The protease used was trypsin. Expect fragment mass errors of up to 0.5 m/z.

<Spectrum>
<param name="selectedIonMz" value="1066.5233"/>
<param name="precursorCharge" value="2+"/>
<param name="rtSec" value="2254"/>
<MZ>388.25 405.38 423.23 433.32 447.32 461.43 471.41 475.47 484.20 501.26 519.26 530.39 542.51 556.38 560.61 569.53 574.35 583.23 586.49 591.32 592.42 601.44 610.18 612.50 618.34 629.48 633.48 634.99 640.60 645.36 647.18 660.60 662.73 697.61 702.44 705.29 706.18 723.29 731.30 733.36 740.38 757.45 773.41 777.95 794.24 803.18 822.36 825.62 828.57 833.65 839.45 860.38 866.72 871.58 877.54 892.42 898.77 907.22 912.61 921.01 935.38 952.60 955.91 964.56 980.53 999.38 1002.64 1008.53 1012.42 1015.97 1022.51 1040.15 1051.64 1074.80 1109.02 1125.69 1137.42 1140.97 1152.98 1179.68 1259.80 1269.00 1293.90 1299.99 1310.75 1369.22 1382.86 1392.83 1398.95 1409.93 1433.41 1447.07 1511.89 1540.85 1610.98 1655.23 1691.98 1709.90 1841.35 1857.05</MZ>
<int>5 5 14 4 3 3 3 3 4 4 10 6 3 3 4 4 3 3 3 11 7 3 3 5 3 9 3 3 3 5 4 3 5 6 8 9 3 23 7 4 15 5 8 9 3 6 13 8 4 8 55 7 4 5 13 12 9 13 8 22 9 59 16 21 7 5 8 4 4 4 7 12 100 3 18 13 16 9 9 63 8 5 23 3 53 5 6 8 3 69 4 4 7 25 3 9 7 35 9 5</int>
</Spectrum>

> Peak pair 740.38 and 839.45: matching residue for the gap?
Taking the difference yields 99.07, in agreement with valine (V), residue mass 99.07.

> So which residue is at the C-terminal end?
Tryptophan, written W.

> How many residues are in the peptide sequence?
18 residues long.

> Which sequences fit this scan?
KFFPGYVLVQMVMNDASW
Probability correct: 99%
Not ruled out: nothing close

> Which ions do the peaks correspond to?
- 723.29: y6
- 822.36: y7
- 1709.90: y15
- 1857.05: y16
- 423.23: b3
- 740.38: b6
- 839.45: b7
- 952.60: b8
- 1051.64: b9
- 1179.68: b10
- 1310.75: b11
- 1409.93: b12
- 1540.85: b13
- 921.01: b16^2+
- 964.56: b17^2+
- 574.35: y5-H2O
- 705.29: y6-H2O
- 935.38: y8-H2O
- 405.38: b3-H2O
- 706.18: y6-H2O iso1

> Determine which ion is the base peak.
mz=1051.64; ion=b9; description=the first 9 residues (KFFPGYVLV), charge 1+

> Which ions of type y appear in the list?
y6, y7, y15 and y16.

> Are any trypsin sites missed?
1 in total, after K1.